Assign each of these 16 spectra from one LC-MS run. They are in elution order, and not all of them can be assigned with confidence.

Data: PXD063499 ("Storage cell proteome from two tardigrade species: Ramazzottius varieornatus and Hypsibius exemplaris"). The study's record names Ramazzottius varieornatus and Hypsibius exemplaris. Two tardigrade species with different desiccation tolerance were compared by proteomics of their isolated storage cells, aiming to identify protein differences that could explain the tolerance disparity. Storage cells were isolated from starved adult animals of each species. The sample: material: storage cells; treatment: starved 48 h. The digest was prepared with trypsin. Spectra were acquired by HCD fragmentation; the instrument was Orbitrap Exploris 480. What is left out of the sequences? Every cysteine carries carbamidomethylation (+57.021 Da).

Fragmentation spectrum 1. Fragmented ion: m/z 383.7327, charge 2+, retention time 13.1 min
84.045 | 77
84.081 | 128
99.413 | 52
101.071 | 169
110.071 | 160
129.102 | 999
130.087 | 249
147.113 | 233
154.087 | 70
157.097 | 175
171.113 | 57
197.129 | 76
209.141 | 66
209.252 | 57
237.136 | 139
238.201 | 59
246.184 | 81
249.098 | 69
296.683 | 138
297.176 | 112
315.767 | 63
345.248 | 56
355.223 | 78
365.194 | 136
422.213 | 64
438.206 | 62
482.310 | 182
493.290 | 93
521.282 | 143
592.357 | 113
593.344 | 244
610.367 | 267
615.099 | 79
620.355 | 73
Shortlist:
  GVQHVVK (confidence 99%)
Fragment ions: y_1 (147.113), y_2 (246.184), y_3 (345.248), y_4 (482.310), y_5 (610.367), y_6 2+ (355.223), b_2 (157.097), b_4 (422.213), b_5 (521.282), b_6 (620.355), y_1-NH3 (130.087), y_5-NH3 (593.344), y_5-NH3 2+ (297.176), a_2 (129.102), a_5 (493.290), a_6 (592.357), internal HV-CO (209.141), internal HV (237.136), internal VQH (365.194), imm. Q-NH3 (84.045), imm. K-NH3 (84.081), imm. Q (101.071), imm. H (110.071)

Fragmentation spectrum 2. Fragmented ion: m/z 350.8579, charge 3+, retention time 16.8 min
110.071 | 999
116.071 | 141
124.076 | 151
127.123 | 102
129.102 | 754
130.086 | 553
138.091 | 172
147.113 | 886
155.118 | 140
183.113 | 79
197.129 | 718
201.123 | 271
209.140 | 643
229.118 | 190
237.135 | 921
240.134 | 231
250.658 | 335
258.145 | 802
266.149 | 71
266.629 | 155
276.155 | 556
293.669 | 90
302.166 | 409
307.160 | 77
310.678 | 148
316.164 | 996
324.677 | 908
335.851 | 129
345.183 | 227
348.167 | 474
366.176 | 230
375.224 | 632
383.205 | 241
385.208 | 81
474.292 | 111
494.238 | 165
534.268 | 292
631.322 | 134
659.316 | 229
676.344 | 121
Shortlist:
  HVEQT[Dehydrated]VVEK (confidence 90%)
Fragment ions: y_1 (147.113), y_2 (276.155), y_3 (375.224), y_4 (474.292), b_2 (237.135), b_3 (366.176), b_4 (494.238), b_6 (676.344), y_1-H2O (129.102), y_1-NH3 (130.086), y_2-H2O (258.145), b_3-H2O (348.167), b_6-NH3 (659.316), a_2 (209.140), prec-NH3 3+ (345.183), internal T[Dehydrated]V-CO (155.118), internal T[Dehydrated]V (183.113), internal VE-CO (201.123), internal VE (229.118), imm. H (110.071)

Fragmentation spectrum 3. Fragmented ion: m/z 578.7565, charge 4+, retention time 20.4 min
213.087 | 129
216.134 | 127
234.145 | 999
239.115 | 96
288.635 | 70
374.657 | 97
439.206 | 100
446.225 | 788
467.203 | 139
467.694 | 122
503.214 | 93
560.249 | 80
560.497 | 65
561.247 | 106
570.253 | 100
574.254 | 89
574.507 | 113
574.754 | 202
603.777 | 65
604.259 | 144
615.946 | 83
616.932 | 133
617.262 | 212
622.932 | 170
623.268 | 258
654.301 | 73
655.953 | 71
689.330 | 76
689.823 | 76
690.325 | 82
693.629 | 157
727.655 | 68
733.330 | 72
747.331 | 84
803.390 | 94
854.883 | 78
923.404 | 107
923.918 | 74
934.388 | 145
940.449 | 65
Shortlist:
  GGNTHHGSADATHEHNKDPDSK (confidence 99%)
Fragment ions: y_2 (234.145), y_4 (446.225), y_5 (561.247), y_7 (803.390), y_8 (940.449), y_10 2+ (603.777), y_11 2+ (654.301), y_12 2+ (689.823), y_13 2+ (747.331), y_16 2+ (854.883), y_16 3+ (570.253), y_17 2+ (923.404), y_17 3+ (615.946), y_20 3+ (733.330), b_5 (467.203), b_6 (604.259), b_8 2+ (374.657), b_10 (934.388), b_10 2+ (467.694), b_11 2+ (503.214), b_18 3+ (622.932), b_20 3+ (693.629), y_2-H2O (216.134), a_5 (439.206), prec-H2O 4+ (574.254), prec-NH3 4+ (574.507), internal DP (213.087), internal TH (239.115), prec-NH3 4+ 13C (574.754), b_18 3+ 13C (623.268), y_12 2+ 13C (690.325)

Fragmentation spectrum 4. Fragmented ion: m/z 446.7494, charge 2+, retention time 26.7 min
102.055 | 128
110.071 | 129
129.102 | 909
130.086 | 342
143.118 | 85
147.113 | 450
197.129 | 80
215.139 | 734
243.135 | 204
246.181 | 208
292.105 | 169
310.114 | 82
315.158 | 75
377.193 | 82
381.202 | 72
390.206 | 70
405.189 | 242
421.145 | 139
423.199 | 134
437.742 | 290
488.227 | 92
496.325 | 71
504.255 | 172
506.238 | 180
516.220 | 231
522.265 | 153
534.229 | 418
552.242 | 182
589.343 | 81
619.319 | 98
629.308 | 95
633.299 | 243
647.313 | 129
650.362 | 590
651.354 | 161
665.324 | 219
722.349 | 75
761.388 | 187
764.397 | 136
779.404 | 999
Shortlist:
  LEGD[Dehydrated]HLVK (confidence 90%)
Fragment ions: y_1 (147.113), y_2 (246.181), y_4 (496.325), y_6 (650.362), y_7 (779.404), y_7 2+ (390.206), b_2 (243.135), b_5 (534.229), b_6 (647.313), y_1-H2O (129.102), y_1-NH3 (130.086), y_7-H2O (761.388), y_7-H2O 2+ (381.202), b_5-H2O (516.220), b_6-H2O (629.308), b_6-H2O 2+ (315.158), a_2 (215.139), a_5 (506.238), a_6 (619.319), prec-H2O 2+ (437.742), internal GD[Dehydrated]H (292.105), internal GD[Dehydrated]HL (405.189), internal EGD[Dehydrated]H (421.145), imm. E (102.055), imm. H (110.071)

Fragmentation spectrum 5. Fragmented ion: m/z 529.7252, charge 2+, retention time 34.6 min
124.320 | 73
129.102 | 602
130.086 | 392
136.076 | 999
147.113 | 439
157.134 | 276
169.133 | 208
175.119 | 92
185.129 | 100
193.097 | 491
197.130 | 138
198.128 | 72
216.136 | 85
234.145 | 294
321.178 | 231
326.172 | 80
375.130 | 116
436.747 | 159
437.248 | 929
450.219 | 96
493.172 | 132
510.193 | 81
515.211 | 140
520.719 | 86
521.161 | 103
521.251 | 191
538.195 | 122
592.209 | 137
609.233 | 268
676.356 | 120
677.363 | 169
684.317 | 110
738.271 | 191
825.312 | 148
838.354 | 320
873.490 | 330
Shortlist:
  GYGD[Dehydrated]YAESSK (confidence 85%)
  none of these (confidence 15%)
Fragment ions: y_1 (147.113), y_2 (234.145), y_3 (321.178), y_4 (450.219), y_5 (521.251), y_6 (684.317), y_8 (838.354), b_4 (375.130), b_5 (538.195), b_6 (609.233), b_7 (738.271), b_8 (825.312), y_1-H2O (129.102), y_1-NH3 (130.086), y_2-H2O (216.136), a_2 (193.097), prec-H2O 2+ (520.719), imm. Y (136.076)

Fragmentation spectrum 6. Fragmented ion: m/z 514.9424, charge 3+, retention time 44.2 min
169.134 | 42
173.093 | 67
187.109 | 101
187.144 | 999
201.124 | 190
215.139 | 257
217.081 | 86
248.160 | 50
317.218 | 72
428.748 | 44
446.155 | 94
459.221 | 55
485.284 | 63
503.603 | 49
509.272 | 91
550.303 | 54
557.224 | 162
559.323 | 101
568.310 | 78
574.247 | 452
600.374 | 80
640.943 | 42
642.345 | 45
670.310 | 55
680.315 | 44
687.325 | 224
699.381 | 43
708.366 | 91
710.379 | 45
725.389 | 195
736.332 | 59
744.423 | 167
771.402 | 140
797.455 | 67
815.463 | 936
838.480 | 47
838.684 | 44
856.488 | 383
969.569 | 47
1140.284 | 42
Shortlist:
  KSENDILTT[Dehydrated]NQGLK (confidence 70%)
  KSENDILT[Dehydrated]TNQGLK (confidence 20%)
These differ only in where the modification sits.
Fragment ions for the leading candidate: y_3 (317.218), y_5 (559.323), y_6 (642.345), y_8 (856.488), y_8 2+ (428.748), y_9 (969.569), y_9 2+ (485.284), b_3 2+ (173.093), b_4 (459.221), b_5 (574.247), b_6 (687.325), y_7-H2O (725.389), y_8-H2O (838.480), b_5-NH3 (557.224), b_6-NH3 (670.310), prec-NH3 3+ (509.272), internal SEND (446.155)

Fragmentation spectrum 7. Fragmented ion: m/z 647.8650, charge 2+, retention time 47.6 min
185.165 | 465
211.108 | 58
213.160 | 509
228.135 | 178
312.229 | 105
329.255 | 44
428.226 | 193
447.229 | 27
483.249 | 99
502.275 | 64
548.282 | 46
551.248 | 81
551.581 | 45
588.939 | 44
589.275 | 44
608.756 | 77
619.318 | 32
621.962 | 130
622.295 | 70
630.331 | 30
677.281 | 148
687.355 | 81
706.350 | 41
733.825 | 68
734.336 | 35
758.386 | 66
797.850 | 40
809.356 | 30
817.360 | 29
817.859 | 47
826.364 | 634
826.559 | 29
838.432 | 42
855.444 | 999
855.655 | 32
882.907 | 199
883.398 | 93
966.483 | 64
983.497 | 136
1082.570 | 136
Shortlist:
  IVVQPAGQAQAGR (confidence 99%)
Fragment ions: y_5 (502.275), y_6 (630.331), y_7 (687.355), y_8 (758.386), y_9 (855.444), y_9 2+ (428.226), y_10 (983.497), y_11 (1082.570), b_2 (213.160), b_3 (312.229), y_10-NH3 (966.483), a_2 (185.165), internal VQ (228.135)

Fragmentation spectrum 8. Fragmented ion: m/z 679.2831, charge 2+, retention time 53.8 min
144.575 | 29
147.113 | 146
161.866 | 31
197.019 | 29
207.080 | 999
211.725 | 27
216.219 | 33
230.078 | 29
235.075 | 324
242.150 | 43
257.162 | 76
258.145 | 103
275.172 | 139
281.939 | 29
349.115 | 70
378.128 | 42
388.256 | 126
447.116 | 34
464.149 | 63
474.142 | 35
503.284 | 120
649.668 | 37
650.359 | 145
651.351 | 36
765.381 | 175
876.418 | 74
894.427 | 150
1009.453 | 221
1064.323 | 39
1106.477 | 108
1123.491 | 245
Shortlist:
  M[Dioxidation]ANDEDFDLQK (confidence 80%)
  none of these (confidence 20%)
Fragment ions: y_1 (147.113), y_2 (275.172), y_3 (388.256), y_4 (503.284), y_5 (650.359), y_6 (765.381), y_7 (894.427), y_8 (1009.453), y_9 (1123.491), b_2 (235.075), b_3 (349.115), b_4 (464.149), y_2-H2O (257.162), y_2-NH3 (258.145), y_7-H2O (876.418), y_9-NH3 (1106.477), b_4-NH3 (447.116), a_2 (207.080), internal ND (230.078), internal LQ (242.150), internal DFD (378.128)

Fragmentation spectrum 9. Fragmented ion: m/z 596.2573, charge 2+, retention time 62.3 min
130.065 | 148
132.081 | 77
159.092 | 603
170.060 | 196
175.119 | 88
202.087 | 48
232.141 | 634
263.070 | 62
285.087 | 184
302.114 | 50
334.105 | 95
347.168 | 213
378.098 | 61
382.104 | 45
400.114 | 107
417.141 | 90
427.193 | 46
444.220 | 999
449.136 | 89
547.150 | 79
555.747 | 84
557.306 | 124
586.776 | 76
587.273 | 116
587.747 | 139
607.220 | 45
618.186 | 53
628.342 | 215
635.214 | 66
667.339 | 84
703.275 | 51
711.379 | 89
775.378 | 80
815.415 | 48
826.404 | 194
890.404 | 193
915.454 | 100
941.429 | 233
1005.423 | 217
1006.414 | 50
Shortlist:
  WDDM[Oxidation]ALPN[Deamidated]GR (confidence 99%)
Fragment ions: y_1 (175.119), y_2 (232.141), y_3 (347.168), y_4 (444.220), y_5 (557.306), y_6 (628.342), y_7 (775.378), y_8 (890.404), y_9 (1005.423), b_2 (302.114), b_3 (417.141), b_5 (635.214), y_4-NH3 (427.193), y_7-CH4SO (711.379), y_8-CH4SO (826.404), y_9-CH4SO (941.429), a_5 (607.220), prec-NH3 2+ (587.747), internal DM[Oxidation] (263.070), internal DM[Oxidation]A (334.105), internal DDM[Oxidation] (378.098), internal DDM[Oxidation]A (449.136), imm. W (159.092)

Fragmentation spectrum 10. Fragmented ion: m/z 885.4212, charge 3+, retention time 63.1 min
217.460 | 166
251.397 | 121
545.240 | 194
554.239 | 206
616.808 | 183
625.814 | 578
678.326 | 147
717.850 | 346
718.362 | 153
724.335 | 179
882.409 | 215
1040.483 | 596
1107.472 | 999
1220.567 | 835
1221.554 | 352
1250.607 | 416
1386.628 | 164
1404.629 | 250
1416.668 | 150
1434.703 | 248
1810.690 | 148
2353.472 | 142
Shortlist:
  QRETYQEGDLPSPLGTGTTGQGHPQ (confidence 90%)
Fragment ions: y_7 (724.335), y_9 (882.409), y_11 (1040.483), y_13 (1250.607), y_13 2+ (625.814), y_15 (1434.703), y_15 2+ (717.850), b_5 (678.326), b_9 (1107.472), b_9 2+ (554.239), b_10 (1220.567), b_12 (1404.629), y_13-H2O 2+ (616.808), y_15-H2O (1416.668), b_9-H2O 2+ (545.240), b_12-H2O (1386.628)

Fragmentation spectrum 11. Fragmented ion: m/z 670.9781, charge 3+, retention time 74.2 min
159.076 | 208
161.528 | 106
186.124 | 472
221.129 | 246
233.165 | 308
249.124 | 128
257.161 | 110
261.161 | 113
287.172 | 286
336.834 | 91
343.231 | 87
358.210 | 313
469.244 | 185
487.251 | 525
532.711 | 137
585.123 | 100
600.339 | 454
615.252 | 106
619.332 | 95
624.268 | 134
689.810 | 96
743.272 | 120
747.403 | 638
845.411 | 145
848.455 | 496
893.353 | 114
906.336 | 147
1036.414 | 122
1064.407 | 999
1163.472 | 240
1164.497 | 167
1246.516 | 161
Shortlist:
  SAYFGHDDGNVTFIEAGKT[Dehydrated] (confidence 85%)
  none of these (confidence 15%)
Fragment ions: y_3 (287.172), y_4 (358.210), y_5 (487.251), y_6 (600.339), y_7 (747.403), y_8 (848.455), y_16 2+ (845.411), b_2 (159.076), b_8 (893.353), b_10 (1064.407), b_10 2+ (532.711), b_11 (1163.472), y_5-H2O (469.244), b_12-H2O (1246.516), a_10 (1036.414), internal GK (186.124), internal TF-CO (221.129), internal FI-CO (233.165), internal TF (249.124), internal AGK (257.161), internal FI (261.161)

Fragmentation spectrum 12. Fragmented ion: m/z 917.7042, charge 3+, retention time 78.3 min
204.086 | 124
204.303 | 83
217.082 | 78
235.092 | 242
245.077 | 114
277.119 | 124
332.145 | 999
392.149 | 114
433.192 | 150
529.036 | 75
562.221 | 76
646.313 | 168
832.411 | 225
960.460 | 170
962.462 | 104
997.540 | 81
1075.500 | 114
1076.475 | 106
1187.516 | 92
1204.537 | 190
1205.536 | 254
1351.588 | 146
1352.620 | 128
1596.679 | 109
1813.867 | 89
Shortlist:
  KTEATDSVQDEFEDATDDSSM[Oxidation]TPSE (confidence 90%)
Fragment ions: y_2 (235.092), y_3 (332.145), y_4 (433.192), b_6 (646.313), b_8 (832.411), b_9 (960.460), b_10 (1075.500), b_11 (1204.537), b_12 (1351.588), y_2-H2O (217.082), y_5-H2O (562.221), b_11-NH3 (1187.516), internal DE (245.077), internal EF (277.119), b_11 13C (1205.536)

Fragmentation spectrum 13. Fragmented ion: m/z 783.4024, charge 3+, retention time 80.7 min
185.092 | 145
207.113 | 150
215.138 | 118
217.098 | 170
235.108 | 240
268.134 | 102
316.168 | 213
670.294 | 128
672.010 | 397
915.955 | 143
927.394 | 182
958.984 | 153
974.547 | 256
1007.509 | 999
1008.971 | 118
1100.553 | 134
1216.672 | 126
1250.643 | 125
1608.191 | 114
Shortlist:
  FSVPSANYHQELPFKLGEQR selected as M+1 (confidence 90%)
Fragment ions: y_8 (974.547), y_10 (1216.672), y_16 2+ (958.984), y_17 2+ (1007.509), y_17 3+ (672.010), y_19 2+ (1100.553), b_2 (235.108), b_2-H2O (217.098), b_3-H2O (316.168), a_2 (207.113), internal PS (185.092), internal PSANYH (670.294)

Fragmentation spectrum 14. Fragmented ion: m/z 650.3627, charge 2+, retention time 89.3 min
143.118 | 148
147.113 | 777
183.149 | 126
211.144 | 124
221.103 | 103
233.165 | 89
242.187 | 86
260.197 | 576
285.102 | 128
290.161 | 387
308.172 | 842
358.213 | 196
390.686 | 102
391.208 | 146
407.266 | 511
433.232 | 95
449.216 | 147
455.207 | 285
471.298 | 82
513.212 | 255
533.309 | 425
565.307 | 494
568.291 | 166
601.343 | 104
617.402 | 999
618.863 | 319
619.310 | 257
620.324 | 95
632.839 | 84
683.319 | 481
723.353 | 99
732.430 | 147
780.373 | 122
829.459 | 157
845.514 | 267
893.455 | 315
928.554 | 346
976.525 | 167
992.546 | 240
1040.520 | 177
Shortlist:
  GLHM[Oxidation]IDPIFLK (confidence 99%)
Fragment ions: y_1 (147.113), y_2 (260.197), y_3 (407.266), y_5 (617.402), y_6 (732.430), y_7 (845.514), y_8 (992.546), y_9 2+ (565.307), b_3 (308.172), b_4 (455.207), b_5 (568.291), b_6 (683.319), b_7 (780.373), b_7 2+ (390.686), b_8 (893.455), b_9 (1040.520), y_2-H2O (242.187), y_8-CH4SO (928.554), y_9-CH4SO 2+ (533.309), b_3-H2O (290.161), b_4-CH4SO (391.208), b_8-CH4SO (829.459), b_9-CH4SO (976.525), a_2 (143.118), internal PI-CO (183.149), internal PI (211.144), internal HM[Oxidation] (285.102), internal PIF (358.213), internal PIFL (471.298), internal HM[Oxidation]ID (513.212)

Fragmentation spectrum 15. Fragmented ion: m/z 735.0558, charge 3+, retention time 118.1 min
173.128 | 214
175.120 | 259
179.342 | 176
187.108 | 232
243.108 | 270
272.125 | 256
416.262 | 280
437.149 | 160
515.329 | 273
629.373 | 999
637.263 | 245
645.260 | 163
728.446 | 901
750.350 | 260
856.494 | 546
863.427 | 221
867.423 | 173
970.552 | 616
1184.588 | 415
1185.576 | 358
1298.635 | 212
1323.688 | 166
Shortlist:
  SLW[Dioxidation]AM[Oxidation]LLGVDVNQVNVQIR (confidence 85%)
  none of these (confidence 15%)
Fragment ions: y_1 (175.120), y_3 (416.262), y_4 (515.329), y_5 (629.373), y_6 (728.446), y_7 (856.494), y_8 (970.552), b_5 (637.263), b_6 (750.350), b_7 (863.427), y_12-NH3 (1323.688), a_2 (173.128), internal NQ (243.108), internal GVD (272.125), internal W[Dioxidation]AM[Oxidation] (437.149)

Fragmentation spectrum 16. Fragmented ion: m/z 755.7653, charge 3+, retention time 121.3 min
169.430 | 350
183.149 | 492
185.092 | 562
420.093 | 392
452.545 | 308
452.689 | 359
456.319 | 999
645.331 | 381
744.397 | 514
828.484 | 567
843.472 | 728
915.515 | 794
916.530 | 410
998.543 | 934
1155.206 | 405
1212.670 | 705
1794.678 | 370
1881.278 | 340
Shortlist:
  EALAM[Oxidation]IVVPLPSISGN[Deamidated]TVPIVK (confidence 85%)
  none of these (confidence 15%)
Fragment ions: y_4 (456.319), y_8 (828.484), y_9 (915.515), b_6 (645.331), b_7 (744.397), b_8 (843.472), internal PS (185.092)